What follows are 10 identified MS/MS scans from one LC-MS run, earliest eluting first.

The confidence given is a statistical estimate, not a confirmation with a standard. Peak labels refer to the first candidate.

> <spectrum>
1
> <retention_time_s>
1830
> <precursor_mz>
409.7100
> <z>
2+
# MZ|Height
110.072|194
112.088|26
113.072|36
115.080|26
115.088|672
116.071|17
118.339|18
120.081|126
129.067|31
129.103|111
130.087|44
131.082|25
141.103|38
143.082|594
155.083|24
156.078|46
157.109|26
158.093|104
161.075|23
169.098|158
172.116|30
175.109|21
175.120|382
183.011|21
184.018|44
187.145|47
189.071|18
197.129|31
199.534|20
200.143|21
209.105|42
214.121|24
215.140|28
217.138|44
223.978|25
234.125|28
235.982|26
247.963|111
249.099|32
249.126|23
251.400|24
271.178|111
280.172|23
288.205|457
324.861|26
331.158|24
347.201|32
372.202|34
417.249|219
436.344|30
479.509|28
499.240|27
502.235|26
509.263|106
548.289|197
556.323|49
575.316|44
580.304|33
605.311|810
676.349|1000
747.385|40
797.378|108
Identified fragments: y1 (175.120), y2 (288.205), y3 (417.249), y4 (548.289), y5 (605.311), y6 (676.349), y7 (747.385), b2 (143.082), b3 (214.121), y1-H2O (157.109), y1-NH3 (158.093), y2-NH3 (271.178), a2 (115.088), internal AG (129.067), internal GM-CO (161.075), internal GM (189.071), imm(R-NH3) (112.088)
Ranking:
1) AAAGMELR - 0.90
Modifications: none
Bond coverage: 7 of 7
Protein: Endonuclease/exonuclease/phosphatase family domain-containing protein 1 (EEPD1, Q7L9B9)
Location: 358-365
Residues whose order the peaks leave open: none

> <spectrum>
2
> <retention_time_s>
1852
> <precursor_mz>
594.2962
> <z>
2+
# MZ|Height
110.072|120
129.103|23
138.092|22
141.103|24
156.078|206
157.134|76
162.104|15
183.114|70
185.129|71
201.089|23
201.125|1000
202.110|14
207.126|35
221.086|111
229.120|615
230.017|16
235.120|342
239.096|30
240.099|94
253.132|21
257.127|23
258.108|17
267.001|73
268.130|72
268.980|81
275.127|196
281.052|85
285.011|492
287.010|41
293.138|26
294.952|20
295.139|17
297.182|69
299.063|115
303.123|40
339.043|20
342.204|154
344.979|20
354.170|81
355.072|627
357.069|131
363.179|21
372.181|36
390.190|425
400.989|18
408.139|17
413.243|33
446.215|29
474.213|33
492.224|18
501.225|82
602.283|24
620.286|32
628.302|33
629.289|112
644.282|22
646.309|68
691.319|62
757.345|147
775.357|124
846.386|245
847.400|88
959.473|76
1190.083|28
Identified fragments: y1 (156.078), y2 (293.138), y3 (390.190), y5 (646.309), y6 (775.357), y7 (846.386), y8 (959.473), b2 (229.120), b3 (342.204), b4 (413.243), y2-H2O (275.127), y3-H2O (372.181), y4-NH3 (501.225), y5-NH3 (629.289), y6-H2O (757.345), a2 (201.125), internal LA-CO (157.134), internal LA (185.129), internal AE (201.089), internal PH-CO (207.126), internal PH (235.120), internal EQ-H2O (240.099), internal QQ (257.127), internal EQ (258.108), internal QPH (363.179), imm(H) (110.072)
Ranking:
1) DLLAEQQPHH - 0.99
Modifications: none
Bond coverage: 7 of 9
Protein: Endonuclease/exonuclease/phosphatase family domain-containing protein 1 (EEPD1, Q7L9B9)
Location: 117-126
Residues whose order the peaks leave open: D1-L2

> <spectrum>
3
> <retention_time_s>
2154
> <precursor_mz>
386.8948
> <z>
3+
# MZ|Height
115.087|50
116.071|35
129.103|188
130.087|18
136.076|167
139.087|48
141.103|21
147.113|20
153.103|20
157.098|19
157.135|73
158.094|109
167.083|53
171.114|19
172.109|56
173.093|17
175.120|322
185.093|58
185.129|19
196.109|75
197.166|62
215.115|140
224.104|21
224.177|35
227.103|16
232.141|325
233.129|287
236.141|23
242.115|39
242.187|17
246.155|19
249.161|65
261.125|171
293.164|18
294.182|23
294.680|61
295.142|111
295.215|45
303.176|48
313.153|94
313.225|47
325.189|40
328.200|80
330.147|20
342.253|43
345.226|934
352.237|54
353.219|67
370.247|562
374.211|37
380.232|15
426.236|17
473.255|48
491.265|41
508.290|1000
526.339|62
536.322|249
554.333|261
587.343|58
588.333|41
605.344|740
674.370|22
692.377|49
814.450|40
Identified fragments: y1 (175.120), y2 (232.141), y3 (345.226), y4 (508.290), y5 (605.344), y5 2+ (303.176), y6 (692.377), b2 (242.187), b3 (313.225), b4 (370.247), b6 (554.333), b8 (814.450), y1-NH3 (158.094), y2-NH3 (215.115), y3-NH3 (328.200), y4-NH3 (491.265), y6-H2O (674.370), b2-H2O (224.177), b3-H2O (295.215), b4-H2O (352.237), b4-NH3 (353.219), b6-H2O (536.322), a4 (342.253), a6 (526.339), internal PS-CO (157.098), internal LA-CO (157.135), internal PS-H2O (167.083), internal LG (171.114), internal PS (185.093), internal LA (185.129), internal GPS-H2O (224.104), internal PY-CO (233.129), internal GPS (242.115), internal PY (261.125), internal AGPS (313.153), internal PYL (374.211), imm(Y) (136.076)
Ranking:
1) KLAGPSPYLGR - 0.99
Modifications: none
Bond coverage: 9 of 10
Protein: Endonuclease/exonuclease/phosphatase family domain-containing protein 1 (EEPD1, Q7L9B9)
Location: 380-390
Residues whose order the peaks leave open: K1-L2

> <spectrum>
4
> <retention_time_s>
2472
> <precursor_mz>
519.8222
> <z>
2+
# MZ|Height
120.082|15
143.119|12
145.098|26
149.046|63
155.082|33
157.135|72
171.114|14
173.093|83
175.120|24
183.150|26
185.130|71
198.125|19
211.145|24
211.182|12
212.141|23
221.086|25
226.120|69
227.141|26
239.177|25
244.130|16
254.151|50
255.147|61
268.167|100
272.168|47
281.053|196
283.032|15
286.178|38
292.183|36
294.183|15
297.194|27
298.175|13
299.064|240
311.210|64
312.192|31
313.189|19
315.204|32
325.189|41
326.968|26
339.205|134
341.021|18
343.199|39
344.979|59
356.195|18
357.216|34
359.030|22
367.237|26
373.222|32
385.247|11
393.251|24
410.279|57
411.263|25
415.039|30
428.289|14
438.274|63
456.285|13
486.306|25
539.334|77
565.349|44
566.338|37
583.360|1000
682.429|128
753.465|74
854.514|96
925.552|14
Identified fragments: y1 (175.120), y3 (373.222), y4 (486.306), y5 (583.360), y5 2+ (292.183), y6 (682.429), y7 (753.465), y8 (854.514), y9 (925.552), b2 (185.130), b3 (286.178), b4 (357.216), b5 (456.285), y2-NH3 (255.147), y3-NH3 (356.195), y5-H2O (565.349), y5-NH3 (566.338), b3-H2O (268.167), b4-H2O (339.205), b5-H2O (438.274), a2 (157.135), a5 (428.289), internal AV-CO (143.119), internal AT-CO (145.098), internal AT-H2O (155.082), internal AV (171.114), internal AT (173.093), internal PL-CO (183.150), internal PL (211.145), internal ATA-H2O (226.120), internal ATA (244.130), internal PLT-H2O (294.183), internal PLT (312.192), internal ATAV (343.199), internal VPLT (411.263)
Ranking:
1) LATAVPLTPR - 0.99
Modifications: none
Bond coverage: 8 of 9
Protein: Endonuclease/exonuclease/phosphatase family domain-containing protein 1 (EEPD1, Q7L9B9)
Location: 127-136
Residues whose order the peaks leave open: T8-P9

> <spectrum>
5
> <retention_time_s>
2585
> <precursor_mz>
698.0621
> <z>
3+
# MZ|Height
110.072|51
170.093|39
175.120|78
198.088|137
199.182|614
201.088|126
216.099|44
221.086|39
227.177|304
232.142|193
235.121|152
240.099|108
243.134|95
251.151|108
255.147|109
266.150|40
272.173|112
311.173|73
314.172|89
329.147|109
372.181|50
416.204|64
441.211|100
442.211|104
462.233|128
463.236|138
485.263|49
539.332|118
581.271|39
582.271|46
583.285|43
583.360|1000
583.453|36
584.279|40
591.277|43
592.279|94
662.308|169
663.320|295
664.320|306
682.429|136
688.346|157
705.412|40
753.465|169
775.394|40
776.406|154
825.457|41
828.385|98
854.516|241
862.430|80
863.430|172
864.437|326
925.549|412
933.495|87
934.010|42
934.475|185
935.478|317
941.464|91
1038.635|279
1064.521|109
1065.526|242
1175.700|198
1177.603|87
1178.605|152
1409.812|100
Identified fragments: y1 (175.120), y2 (272.173), y5 (583.360), y6 (682.429), y7 (753.465), y8 (854.516), y9 (925.549), y10 (1038.635), y11 (1175.700), y13 (1409.812), y13 2+ (705.412), b2 (227.177), y2-NH3 (255.147), a2 (199.182), internal AE (201.088), internal PH (235.121), internal HL (251.151), internal LAE (314.172), internal AEQ (329.147), internal PHH (372.181), internal PHHL (485.263), imm(H) (110.072)
Ranking:
1) LLAEQQPHHLATAVPLTPR - 0.99
Modifications: none
Bond coverage: 11 of 18
Protein: Endonuclease/exonuclease/phosphatase family domain-containing protein 1 (EEPD1, Q7L9B9)
Location: 118-136
Residues whose order the peaks leave open: A3-Q6, P7-H8, P15-T17

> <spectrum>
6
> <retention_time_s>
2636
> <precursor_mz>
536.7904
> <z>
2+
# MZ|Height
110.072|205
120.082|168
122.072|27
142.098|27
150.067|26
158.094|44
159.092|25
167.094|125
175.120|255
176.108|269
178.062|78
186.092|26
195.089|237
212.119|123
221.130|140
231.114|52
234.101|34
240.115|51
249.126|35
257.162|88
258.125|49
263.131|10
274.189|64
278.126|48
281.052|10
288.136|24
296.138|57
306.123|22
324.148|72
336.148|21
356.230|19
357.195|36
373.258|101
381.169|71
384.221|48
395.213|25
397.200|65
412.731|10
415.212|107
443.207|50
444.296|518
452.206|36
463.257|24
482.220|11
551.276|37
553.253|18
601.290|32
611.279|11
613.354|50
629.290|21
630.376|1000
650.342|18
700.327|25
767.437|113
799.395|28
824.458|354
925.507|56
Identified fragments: y1 (175.120), y2 (274.189), y3 (373.258), y4 (444.296), y5 (630.376), y6 (767.437), y6 2+ (384.221), y7 (824.458), y7 2+ (412.731), y8 (925.507), y8 2+ (463.257), b2 (249.126), b4 (443.207), b5 (629.290), b6 (700.327), b7 (799.395), y1-NH3 (158.094), y2-NH3 (257.162), y3-NH3 (356.230), y5-NH3 (613.354), b2-H2O (231.114), b3-H2O (288.136), b5-H2O (611.279), a2 (221.130), a4 (415.212), a5 (601.290), internal GH-CO (167.094), internal GH (195.089), internal WA (258.125), internal TGH-H2O (278.126), internal TGH (296.138), internal HW (324.148), internal WAV (357.195), internal GHW (381.169), internal GHWA (452.206), internal TGHW (482.220), imm(H) (110.072), imm(F) (120.082), imm(W) (159.092)
Ranking:
1) FTGHWAVVR - 0.99
Modifications: none
Bond coverage: 8 of 8
Protein: Endonuclease/exonuclease/phosphatase family domain-containing protein 1 (EEPD1, Q7L9B9)
Location: 502-510
Residues whose order the peaks leave open: none

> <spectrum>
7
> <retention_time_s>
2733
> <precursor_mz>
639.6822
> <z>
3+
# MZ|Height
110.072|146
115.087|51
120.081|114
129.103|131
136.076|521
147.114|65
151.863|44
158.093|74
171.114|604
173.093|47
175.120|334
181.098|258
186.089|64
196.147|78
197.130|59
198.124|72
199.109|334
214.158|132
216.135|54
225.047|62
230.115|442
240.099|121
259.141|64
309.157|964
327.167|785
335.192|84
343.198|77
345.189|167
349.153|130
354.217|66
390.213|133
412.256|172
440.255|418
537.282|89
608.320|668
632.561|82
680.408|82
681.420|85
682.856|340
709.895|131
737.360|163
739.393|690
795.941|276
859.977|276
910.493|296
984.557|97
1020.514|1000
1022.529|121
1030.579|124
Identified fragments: y1 (175.120), y4 (390.213), y5 (537.282), y6 (608.320), y7 (737.360), y10 (1020.514), y13 2+ (682.856), y14 2+ (739.393), y15 2+ (795.941), y16 2+ (859.977), y17 2+ (910.493), b2 (199.109), b3 (327.167), b4 (440.255), y1-NH3 (158.093), y2-NH3 (259.141), b2-H2O (181.098), b3-H2O (309.157), a2 (171.114), a4 (412.256), internal TQ (230.115), internal TQI (343.198), internal STR (345.189), imm(F) (120.081)
Ranking:
1) PTQIISTRPSVEAFGGTR - 0.99
Modifications: none
Bond coverage: 11 of 17
Protein: Endonuclease/exonuclease/phosphatase family domain-containing protein 1 (EEPD1, Q7L9B9)
Location: 238-255
Residues whose order the peaks leave open: S6-R8, P9-V11, G15-T17

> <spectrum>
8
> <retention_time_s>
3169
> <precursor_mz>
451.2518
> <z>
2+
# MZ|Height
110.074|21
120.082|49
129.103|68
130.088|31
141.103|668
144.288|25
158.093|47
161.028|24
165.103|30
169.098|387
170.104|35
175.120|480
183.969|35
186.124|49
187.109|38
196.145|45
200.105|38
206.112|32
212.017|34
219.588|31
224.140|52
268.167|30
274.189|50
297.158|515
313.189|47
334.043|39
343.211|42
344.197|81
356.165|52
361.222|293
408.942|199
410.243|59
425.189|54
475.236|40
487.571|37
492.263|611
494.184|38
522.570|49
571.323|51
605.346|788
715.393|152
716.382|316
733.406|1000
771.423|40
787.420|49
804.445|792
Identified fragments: y1 (175.120), y2 (274.189), y3 (361.222), y4 (492.263), y5 (605.346), y6 (733.406), y7 (804.445), b2 (169.098), b3 (297.158), b4 (410.243), y1-NH3 (158.093), y3-H2O (343.211), y3-NH3 (344.197), y4-NH3 (475.236), y6-H2O (715.393), y6-NH3 (716.382), y7-NH3 (787.420), a2 (141.103), internal SV (187.109), internal AQ (200.105), internal AQL (313.189)
Ranking:
1) PAQLMSVR - 0.99
Modifications: none
Bond coverage: 7 of 7
Protein: Endonuclease/exonuclease/phosphatase family domain-containing protein 1 (EEPD1, Q7L9B9)
Location: 144-151
Residues whose order the peaks leave open: none

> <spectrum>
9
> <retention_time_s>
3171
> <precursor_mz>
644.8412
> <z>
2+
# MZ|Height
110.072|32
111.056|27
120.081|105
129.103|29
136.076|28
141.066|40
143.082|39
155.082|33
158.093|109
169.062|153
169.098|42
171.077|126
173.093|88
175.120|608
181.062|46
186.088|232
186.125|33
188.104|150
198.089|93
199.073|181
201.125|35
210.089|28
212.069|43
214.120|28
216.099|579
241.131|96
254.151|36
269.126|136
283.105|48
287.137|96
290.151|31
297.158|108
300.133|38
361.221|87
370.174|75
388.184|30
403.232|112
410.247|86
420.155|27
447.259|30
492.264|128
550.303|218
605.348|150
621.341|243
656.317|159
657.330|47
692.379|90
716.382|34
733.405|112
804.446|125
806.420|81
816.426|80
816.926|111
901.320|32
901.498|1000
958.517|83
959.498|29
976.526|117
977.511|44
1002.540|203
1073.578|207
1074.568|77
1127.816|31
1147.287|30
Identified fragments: y1 (175.120), y3 (361.221), y4 (492.264), y5 (605.348), y6 (733.405), y7 (804.446), y8 (901.498), y9 (1002.540), y10 (1073.578), b2 (216.099), b3 (287.137), b4 (388.184), y1-NH3 (158.093), y6-NH3 (716.382), b2-H2O (198.089), b2-NH3 (199.073), b3-H2O (269.126), b4-H2O (370.174), a2 (188.104), internal TA-H2O (155.082), internal PA (169.098), internal TA (173.093), internal PAQ (297.158)
Ranking:
1) NTATPAQLMSVR - 0.99
Modifications: none
Bond coverage: 9 of 11
Protein: Endonuclease/exonuclease/phosphatase family domain-containing protein 1 (EEPD1, Q7L9B9)
Location: 140-151
Residues whose order the peaks leave open: N1-T2, S10-V11

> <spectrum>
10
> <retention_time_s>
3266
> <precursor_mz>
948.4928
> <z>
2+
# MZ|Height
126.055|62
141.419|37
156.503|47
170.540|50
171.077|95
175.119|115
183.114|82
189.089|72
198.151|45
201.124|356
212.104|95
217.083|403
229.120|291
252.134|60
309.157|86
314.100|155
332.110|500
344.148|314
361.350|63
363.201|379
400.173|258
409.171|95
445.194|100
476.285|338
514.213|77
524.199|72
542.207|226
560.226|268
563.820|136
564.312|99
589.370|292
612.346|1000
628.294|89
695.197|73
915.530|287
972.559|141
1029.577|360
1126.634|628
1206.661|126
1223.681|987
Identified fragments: y1 (175.119), y3 (363.201), y4 (476.285), y5 (589.370), y8 (915.530), y9 (972.559), y10 (1029.577), y11 (1126.634), y11 2+ (563.820), y12 (1223.681), y12 2+ (612.346), b2 (217.083), b3 (332.110), b4 (445.194), b5 (560.226), y12-NH3 (1206.661), b3-H2O (314.100), b5-H2O (542.207), a2 (189.089), internal IS-H2O (183.114), internal IS (201.124), internal PGG (212.104), internal DL (229.120), internal PPG (252.134), internal PPGG (309.157), internal DLD (344.148)
Ranking:
1) SEDLDLPPGGPTQIISTR - 0.99
Modifications: none
Bond coverage: 13 of 17
Protein: Endonuclease/exonuclease/phosphatase family domain-containing protein 1 (EEPD1, Q7L9B9)
Location: 228-245
Residues whose order the peaks leave open: S1-E2, P11-Q13, S16-T17

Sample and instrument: Sample organism: Homo sapiens. Fragmentation was carried out by HCD.